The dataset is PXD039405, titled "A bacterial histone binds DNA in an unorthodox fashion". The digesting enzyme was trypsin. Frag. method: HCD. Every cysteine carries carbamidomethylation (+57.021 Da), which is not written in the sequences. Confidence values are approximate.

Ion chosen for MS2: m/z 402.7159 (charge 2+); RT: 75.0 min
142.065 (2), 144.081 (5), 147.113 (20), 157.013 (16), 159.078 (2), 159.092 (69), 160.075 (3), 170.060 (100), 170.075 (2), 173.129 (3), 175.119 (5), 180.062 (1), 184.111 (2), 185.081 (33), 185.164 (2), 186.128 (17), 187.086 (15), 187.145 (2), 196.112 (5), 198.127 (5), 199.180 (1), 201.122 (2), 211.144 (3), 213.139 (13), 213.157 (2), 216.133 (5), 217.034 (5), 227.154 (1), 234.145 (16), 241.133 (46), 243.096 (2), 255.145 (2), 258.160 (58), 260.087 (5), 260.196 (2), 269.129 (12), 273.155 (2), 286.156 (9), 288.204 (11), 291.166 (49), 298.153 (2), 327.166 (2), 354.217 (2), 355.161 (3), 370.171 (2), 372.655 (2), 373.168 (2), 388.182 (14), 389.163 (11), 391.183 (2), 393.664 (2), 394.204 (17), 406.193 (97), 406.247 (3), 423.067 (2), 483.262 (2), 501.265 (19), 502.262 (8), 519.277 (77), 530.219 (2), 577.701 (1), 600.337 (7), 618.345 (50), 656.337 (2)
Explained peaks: y1 (147.113); y2 (234.145); y3 (291.166); y4 (406.193); y5 (519.277); y6 (618.345); b2 (286.156); y2-H2O (216.133); y3-H2O (273.155); y4-H2O (388.182); y4-NH3 (389.163); y5-H2O (501.265); y6-H2O (600.337); a2 (258.160); precursor-NH3(2+) (394.204); internal-N[Deamidated]GS (260.087); internal-LN[Deamidated]GS (373.168); W immonium (159.092)
ID: WVLN[Deamidated]GSK - 99%
Molecular formula: C37H57N9O11
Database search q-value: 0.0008
Order taken from the database: none